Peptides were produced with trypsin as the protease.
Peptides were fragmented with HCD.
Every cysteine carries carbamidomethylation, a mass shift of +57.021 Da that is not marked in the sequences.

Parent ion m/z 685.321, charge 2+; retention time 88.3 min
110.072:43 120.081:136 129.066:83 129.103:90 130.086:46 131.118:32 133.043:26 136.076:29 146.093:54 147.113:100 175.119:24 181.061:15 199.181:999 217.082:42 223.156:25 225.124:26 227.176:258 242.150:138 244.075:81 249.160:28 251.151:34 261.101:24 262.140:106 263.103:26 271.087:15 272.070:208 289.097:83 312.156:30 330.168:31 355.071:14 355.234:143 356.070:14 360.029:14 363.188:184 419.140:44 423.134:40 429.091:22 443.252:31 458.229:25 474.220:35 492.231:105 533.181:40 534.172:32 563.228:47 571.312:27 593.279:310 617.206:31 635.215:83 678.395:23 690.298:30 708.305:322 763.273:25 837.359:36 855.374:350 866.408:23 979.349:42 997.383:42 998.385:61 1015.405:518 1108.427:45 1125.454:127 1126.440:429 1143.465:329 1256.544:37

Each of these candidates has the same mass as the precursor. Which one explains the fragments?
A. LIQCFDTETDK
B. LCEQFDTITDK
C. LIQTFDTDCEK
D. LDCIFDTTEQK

A.

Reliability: 0.99
Peak identities: F immonium = 120.081 | y1-18 = 129.103 | y1-17 = 130.086 | C(cam) immonium = 133.043 | y1 = 147.113 | a2 = 199.181 | internal DT = 217.082 | b2 = 227.176 | internal IQ = 242.150 | internal QC-28 = 261.101 | y2 = 262.140 | internal FD = 263.103 | internal QC = 289.097 | b3 = 355.234 | y3 = 363.188 | internal CFD = 423.134 | y4-18 = 474.220 | y4 = 492.231 | y9-18^2 = 563.228 | y5 = 593.279 | y6-18 = 690.298 | y6 = 708.305 | y7-18 = 837.359 | y7 = 855.374 | y8-17 = 998.385 | y8 = 1015.405 | y9-18 = 1125.454 | y9-17 = 1126.440 | y9 = 1143.465 | y10 = 1256.544